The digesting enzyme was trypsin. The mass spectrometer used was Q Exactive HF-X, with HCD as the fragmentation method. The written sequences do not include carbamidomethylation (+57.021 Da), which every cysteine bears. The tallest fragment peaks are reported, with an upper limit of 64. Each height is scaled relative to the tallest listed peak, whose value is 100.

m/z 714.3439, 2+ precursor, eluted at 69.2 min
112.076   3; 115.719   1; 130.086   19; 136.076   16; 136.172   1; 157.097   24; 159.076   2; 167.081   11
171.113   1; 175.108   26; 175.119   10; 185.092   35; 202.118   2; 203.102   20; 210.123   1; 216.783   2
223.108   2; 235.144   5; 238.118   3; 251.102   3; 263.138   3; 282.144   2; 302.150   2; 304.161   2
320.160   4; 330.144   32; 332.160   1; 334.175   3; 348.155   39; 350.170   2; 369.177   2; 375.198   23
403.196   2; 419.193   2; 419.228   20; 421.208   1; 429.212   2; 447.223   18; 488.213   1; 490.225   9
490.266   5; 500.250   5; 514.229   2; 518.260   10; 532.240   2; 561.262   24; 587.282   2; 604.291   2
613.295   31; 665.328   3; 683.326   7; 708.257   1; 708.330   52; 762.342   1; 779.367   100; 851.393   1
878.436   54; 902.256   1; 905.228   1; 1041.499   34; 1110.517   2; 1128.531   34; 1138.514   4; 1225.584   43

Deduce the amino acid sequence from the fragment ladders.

The precursor sits at m/z 714.3439 with charge 2+, so the neutral mass is 1426.673 Da.

y ions: C-terminus first, starting mass water plus a proton (19.018):
y1 175.119: +156.101 = R
y2 304.161: +129.042 = E
y3 375.198: +71.037 = A
y4 490.225: +115.027 = D
y5 561.262: +71.037 = A
y6 708.330: +147.068 = F
y7 779.367: +71.037 = A
y8 878.436: +99.069 = V
y9 1041.499: +163.063 = Y
y10 1128.531: +87.032 = S
y11 1225.584: +97.053 = P
Gap from the last y ion to MH+: 202.10 = a gap that fits A + M, or T + T (order open)

Together the steps give <202.10>PSYVAFADAER, with each open stretch written as its mass.

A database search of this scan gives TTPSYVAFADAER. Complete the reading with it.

TT accounts for the 202.10 gap (calc. 202.095).
Peptide mass: 1426.673 Da (calculated).

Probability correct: 99%
Assignments: 779.367 (y7), 878.436 (y8), 708.330 (y6), 1225.584 (y11), 348.155 (internal PSY), 185.092 (b2-H2O), 1128.531 (y10), 1041.499 (y9), 330.144 (internal PSY-H2O), 613.295 (y11++), 175.108 (a2), 561.262 (y5), 375.198 (y3), 203.102 (b2), 447.223 (internal PSYV), 136.076 (imm(Y)), 175.119 (y1), 518.260 (internal PSYVA), 490.225 (y4), 235.144 (internal YV-CO), 263.138 (internal YV), 665.328 (internal PSYVAF), 251.102 (internal SY), 334.175 (internal YVA), 350.170 (internal SYV), 1110.517 (y10-H2O), 282.144 (b3-H2O), 223.108 (internal SY-CO), 304.161 (y2), 369.177 (b4-H2O), 604.291 (y11-H2O++), 532.240 (b5-H2O), 332.160 (internal SYV-H2O), 421.208 (internal SYVA), 762.342 (y7-NH3), 171.113 (internal VA)